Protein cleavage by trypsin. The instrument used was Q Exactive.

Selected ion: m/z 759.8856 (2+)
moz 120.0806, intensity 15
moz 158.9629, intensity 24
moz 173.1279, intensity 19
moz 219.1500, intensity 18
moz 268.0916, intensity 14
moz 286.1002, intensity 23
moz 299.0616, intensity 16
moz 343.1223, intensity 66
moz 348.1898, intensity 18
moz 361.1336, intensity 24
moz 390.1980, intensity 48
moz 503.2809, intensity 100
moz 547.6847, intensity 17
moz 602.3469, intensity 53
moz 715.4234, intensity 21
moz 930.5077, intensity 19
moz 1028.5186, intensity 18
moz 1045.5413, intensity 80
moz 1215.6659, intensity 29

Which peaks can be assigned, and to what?
390.1980 (y3 +NEK); 503.2809 (y4 +L); 602.3469 (y5 +V); 715.4234 (y6 +L); 930.5077 (y8 +NT); 1045.5413 (y9 +D); 1215.6659 (y11 +GI); 361.1336 (b4); 1028.5186 (y9-17); 286.1002 (b3-18); 343.1223 (b4-18)

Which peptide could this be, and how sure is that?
{"DSTGIDNTLVLNEK": "near certain"}

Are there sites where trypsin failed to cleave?
Missed cleavages: none.